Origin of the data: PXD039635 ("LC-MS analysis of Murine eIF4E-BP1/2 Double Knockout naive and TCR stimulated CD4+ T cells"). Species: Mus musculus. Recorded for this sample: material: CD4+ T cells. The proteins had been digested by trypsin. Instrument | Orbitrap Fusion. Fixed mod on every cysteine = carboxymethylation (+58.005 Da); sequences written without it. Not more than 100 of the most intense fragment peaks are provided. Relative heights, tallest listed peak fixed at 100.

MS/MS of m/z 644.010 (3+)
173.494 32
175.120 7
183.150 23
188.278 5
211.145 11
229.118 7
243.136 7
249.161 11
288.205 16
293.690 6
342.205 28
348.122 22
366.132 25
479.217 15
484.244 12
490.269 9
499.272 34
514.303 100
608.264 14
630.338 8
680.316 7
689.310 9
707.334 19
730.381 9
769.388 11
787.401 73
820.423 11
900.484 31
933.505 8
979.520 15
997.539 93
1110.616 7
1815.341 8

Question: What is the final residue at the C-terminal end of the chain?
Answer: R, arginine.

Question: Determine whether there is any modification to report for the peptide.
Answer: None.

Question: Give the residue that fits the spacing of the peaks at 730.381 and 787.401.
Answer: Subtraction gives 57.020, which matches the residue mass of glycine (G) (57.021).

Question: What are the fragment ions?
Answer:
514.30: y4
997.54: y9
787.40: y7
499.27: y9²⁺
900.48: y8
342.21: internal IEV
366.13: b3
183.15: internal LP-CO
348.12: b3-H2O
707.33: b6
288.21: y2
479.22: b4
979.52: y9-H2O
608.26: b5
484.24: internal PLGTD
211.15: internal LP
769.39: y7-H2O
820.42: b7
730.38: y6
490.27: y9-H2O²⁺
933.51: b8
229.12: internal EV
1110.62: y10
243.14: internal IE
175.12: y1

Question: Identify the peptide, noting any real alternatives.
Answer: DSYIEVLLPLGTDPELR (confidence 0.99)

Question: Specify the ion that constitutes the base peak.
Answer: That peak, m/z 514.303, is y4: the last 4 residues (PELR), charge 1+.

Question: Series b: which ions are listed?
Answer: b3, b4, b5, b6, b7 and b8.